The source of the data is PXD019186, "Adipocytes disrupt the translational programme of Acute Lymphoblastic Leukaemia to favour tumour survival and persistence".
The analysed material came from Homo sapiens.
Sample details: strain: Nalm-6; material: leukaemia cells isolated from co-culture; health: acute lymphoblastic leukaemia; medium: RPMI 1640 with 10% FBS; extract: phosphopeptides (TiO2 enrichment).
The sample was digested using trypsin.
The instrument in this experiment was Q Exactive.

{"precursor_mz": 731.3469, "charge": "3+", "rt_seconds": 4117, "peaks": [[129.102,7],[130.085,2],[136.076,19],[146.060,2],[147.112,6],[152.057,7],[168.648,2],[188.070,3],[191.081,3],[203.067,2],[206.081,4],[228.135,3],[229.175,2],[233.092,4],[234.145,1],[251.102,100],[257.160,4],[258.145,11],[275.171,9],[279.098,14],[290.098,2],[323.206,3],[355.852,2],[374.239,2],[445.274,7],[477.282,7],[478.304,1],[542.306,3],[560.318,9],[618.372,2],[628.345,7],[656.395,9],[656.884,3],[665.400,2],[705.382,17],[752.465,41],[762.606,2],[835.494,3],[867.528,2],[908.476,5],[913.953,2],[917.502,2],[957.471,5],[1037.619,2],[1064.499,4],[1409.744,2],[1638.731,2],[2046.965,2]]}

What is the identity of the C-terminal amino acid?
Lysine, K.

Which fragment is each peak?
- 147.112: y1 +K
- 275.171: y2 +Q
- 374.239: y3 +V
- 445.274: y4 +A
- 752.465: y7 +PPI
- 628.345: y11^2
- 1409.744: y13 +PG
- 705.382: y13^2
- 913.953: y17^2
- 957.471: y18^2 +S
- 279.098: b2 +DY
- 129.102: y1-18
- 130.085: y1-17
- 257.160: y2-18
- 258.145: y2-17
- 835.494: y8-98
- 656.395: y13-98^2
- 908.476: y18-98^2
- 251.102: a2
- 203.067: int. SD
- 228.135: int. VQ
- 290.098: int. SDS
- 323.206: int. PPK
- 477.282: int. PGPPK
- 478.304: int. PPIAV
- 136.076: imm. Y

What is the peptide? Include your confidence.
DYSDSTNPGPPKT(ph)PPIAVQK
Probability: 99%
Other candidates: none

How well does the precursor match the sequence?
Since the calculated m/z is 731.3472, the error works out to -0.4 ppm.